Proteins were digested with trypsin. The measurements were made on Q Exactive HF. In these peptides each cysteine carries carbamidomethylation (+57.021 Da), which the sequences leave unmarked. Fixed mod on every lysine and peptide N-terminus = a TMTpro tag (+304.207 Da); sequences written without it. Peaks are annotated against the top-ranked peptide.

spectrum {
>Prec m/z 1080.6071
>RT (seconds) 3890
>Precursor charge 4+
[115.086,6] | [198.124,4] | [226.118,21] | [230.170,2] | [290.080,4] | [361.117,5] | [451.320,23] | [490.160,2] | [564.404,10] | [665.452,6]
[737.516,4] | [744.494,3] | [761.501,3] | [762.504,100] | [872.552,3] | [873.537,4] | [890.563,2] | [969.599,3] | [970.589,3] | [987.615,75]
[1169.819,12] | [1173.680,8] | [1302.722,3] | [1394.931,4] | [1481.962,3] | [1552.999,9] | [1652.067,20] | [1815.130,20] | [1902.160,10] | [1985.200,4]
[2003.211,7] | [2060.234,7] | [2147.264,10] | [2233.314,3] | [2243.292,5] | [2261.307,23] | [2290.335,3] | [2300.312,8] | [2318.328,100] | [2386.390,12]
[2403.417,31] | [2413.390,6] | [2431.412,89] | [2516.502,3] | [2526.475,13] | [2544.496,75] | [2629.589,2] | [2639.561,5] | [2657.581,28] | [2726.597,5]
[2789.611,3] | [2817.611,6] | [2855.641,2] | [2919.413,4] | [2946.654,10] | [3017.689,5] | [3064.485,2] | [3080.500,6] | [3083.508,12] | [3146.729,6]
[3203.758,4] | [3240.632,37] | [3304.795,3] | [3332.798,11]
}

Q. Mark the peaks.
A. 762.504 [y4], 2318.328 [b14], 2431.412 [b15], 2544.496 [b16], 987.615 [y6], 2403.417 [a15], 2657.581 [b17], 2261.307 [b13], 451.320 [y1], 226.118 [PQ internal], 1652.067 [b7], 1815.130 [b8], 2526.475 [b16-H2O], 1169.819 [b2], 3332.798 [b23], 1902.160 [b9], 2147.264 [b12], 564.404 [y2], 2946.654 [b19], 1552.999 [b6], 1173.680 [y8], 2300.312 [b14-H2O], 2003.211 [b10], 2060.234 [b11], 3146.729 [b21], 2817.611 [b18], 2413.390 [b15-H2O], 665.452 [y3], 2639.561 [b17-H2O], 3017.689 [b20], 2243.292 [b13-H2O], 361.117 [CEA internal], 1985.200 [b10-H2O], 198.124 [PQ-CO internal], 290.080 [CE internal], 3203.758 [b22], 737.516 [b1], 873.537 [y5-NH3], 1394.931 [b4], 744.494 [y4-H2O], 2516.502 [a16], 2290.335 [a14], 2789.611 [a18], 3304.795 [a23], 1481.962 [b5], 970.589 [y6-NH3], 2233.314 [a13], 872.552 [y5-H2O], 1302.722 [y9], 969.599 [y6-H2O], 490.160 [CEAE internal], 2629.589 [a17], 890.563 [y5]

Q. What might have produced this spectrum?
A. KKPQSAVYSTGSNGILLCEAEGEPQPTIK [confident]

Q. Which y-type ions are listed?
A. y1, y2, y3, y4, y5, y6, y8 and y9.